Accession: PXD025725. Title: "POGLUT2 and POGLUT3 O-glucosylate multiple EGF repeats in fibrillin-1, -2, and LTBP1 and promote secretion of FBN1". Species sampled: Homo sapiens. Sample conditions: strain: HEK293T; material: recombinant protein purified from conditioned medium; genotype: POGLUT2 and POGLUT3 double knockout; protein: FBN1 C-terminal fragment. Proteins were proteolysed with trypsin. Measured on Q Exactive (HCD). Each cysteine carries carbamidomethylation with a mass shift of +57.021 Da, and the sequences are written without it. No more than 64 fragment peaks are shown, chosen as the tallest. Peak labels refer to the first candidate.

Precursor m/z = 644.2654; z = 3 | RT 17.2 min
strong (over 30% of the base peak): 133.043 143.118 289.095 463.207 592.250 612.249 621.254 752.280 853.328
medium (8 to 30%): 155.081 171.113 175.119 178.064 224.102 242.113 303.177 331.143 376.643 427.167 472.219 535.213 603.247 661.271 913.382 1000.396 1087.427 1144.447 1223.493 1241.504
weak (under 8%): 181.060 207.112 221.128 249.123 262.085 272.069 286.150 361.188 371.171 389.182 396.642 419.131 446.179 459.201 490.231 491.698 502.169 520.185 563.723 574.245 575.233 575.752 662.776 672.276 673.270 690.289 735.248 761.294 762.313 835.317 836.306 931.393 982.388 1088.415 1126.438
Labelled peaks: none made
First choice: unknown